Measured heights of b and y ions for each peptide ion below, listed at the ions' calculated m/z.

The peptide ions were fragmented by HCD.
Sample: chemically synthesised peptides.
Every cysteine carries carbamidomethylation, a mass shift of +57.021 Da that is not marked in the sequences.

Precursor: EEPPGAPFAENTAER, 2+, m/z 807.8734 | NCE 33
175.119:9 [y1] | 259.092:6 [b2] | 476.246:2 [y4] | 517.749:11 [y9++] | 553.267:4 [y10++] |
581.257:3 [b6] | 590.289:4 [y5] | 630.304:17 [y12++] | 678.309:1 [b7] | 678.831:100 [y13++] |
719.332:3 [y6] | 937.437:5 [y8] | 1034.490:55 [y9] | 1105.527:4 [y10] | 1162.549:10 [y11] |
1259.601:20 [y12] | 1356.654:3 [y13]

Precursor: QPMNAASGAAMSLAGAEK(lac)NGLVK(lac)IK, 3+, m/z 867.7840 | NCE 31
147.113:91 [y1] | 226.119:47 [b2] | 260.197:61 [y2] | 422.269:3 [y7++] | 460.313:100 [y3] |
471.202:15 [b4] | 522.327:15 [y8++] | 559.381:22 [y4] | 672.465:20 [y5] | 700.308:3 [b7] |
729.487:35 [y6] | 742.938:12 [y13++] | 828.367:71 [b9] | 843.530:71 [y7] | 899.404:88 [b10] |
936.933:14 [b19++] | 1030.444:11 [b11] | 1043.646:40 [y8] | 1117.476:10 [b12] | 1172.688:42 [y9] |
1188.617:3 [y23++] | 1243.726:14 [y10] | 1300.747:30 [y11] | 1358.619:7 [b15] | 1371.784:3 [y12] |
1484.868:4 [y13]

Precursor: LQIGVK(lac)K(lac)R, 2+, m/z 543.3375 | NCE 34
175.119:18 [y1] | 242.150:55 [b2] | 337.713:2 [y4++] | 355.234:2 [b3] | 366.224:2 [y5++] |
375.235:5 [y2] | 412.255:1 [b4] | 422.766:5 [y6++] | 486.795:1 [y7++] | 575.351:20 [y3] |
674.420:9 [y4] | 731.441:86 [y5] | 844.525:100 [y6] | 972.584:4 [y7]

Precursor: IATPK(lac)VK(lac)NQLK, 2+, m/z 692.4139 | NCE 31
147.113:26 [y1] | 185.128:50 [b2] | 260.197:9 [y2] | 286.176:11 [b3] | 388.255:3 [y3] |
441.768:1 [b7++] | 501.303:4 [y7++] | 502.298:13 [y4] | 549.830:100 [y8++] | 583.345:3 [b5] |
600.353:23 [y9++] | 619.361:1 [b10++] | 702.414:21 [y5] | 801.483:21 [y6] | 1001.599:8 [y7] |
1098.652:42 [y8] | 1124.631:1 [b9] | 1199.699:9 [y9] | 1270.737:1 [y10]

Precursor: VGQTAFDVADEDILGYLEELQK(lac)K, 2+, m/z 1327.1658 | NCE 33
147.113:93 [y1] | 157.097:48 [b2] | 285.156:50 [b3] | 347.229:52 [y2] | 588.372:52 [y4] |
719.336:57 [b7] | 846.457:98 [y6] | 1179.626:100 [y9] | 1292.710:50 [y10] | 1835.927:49 [y15]

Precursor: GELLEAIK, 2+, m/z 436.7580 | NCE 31
147.113:35 [y1] | 187.071:80 [b2] | 260.197:19 [y2] | 287.184:4 [y5++] | 300.155:20 [b3] |
331.234:26 [y3] | 343.726:5 [y6++] | 413.239:2 [b4] | 460.277:47 [y4] | 542.282:1 [b5] |
573.361:76 [y5] | 613.319:1 [b6] | 686.445:100 [y6] | 726.403:2 [b7] | 815.487:1 [y7]

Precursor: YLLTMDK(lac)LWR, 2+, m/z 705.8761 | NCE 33
175.119:19 [y1] | 277.155:57 [b2] | 361.198:13 [y2] | 390.239:3 [b3] | 460.737:2 [y6++] |
474.282:5 [y3] | 491.286:3 [b4] | 674.398:33 [y4] | 789.425:30 [y5] | 920.466:46 [y6] |
1021.514:99 [y7] | 1134.598:100 [y8] | 1247.682:10 [y9]

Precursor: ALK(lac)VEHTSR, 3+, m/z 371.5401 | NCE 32
175.119:100 [y1] | 185.128:12 [b2] | 250.632:3 [y4++] | 262.151:39 [y2] | 315.154:3 [y5++] |
363.199:31 [y3] | 364.688:4 [y6++] | 464.746:38 [y7++] | 500.258:12 [y4] | 521.288:9 [y8++] |
613.356:3 [b5] | 629.300:22 [y5] | 728.369:4 [y6]

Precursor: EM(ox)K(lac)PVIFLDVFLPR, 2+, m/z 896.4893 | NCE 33
175.119:6 [y1] | 272.172:16 [y2] | 277.085:9 [b2] | 385.256:6 [y3] | 477.201:12 [b3] |
532.324:7 [y4] | 631.393:26 [y5] | 658.392:1 [y11++] | 746.420:13 [y6] | 758.450:3 [y12++] |
786.407:1 [b6] | 859.504:15 [y7] | 1006.572:47 [y8] | 1119.656:34 [y9] | 1218.724:10 [y10] |
1315.777:100 [y11] | 1515.893:8 [y12]

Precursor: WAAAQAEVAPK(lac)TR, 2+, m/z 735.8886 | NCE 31
175.119:100 [y1] | 258.124:42 [b2] | 329.161:30 [b3] | 528.257:7 [b5] | 536.293:7 [y9++] |
573.336:29 [y4] | 598.309:4 [b11++] | 607.330:2 [y11++] | 644.373:31 [y5] | 728.336:22 [b7] |
743.441:14 [y6] | 872.484:35 [y7] | 943.521:35 [y8] | 1071.579:19 [y9] | 1142.616:20 [y10] |
1213.654:10 [y11] | 1284.691:2 [y12] | 1296.658:1 [b12]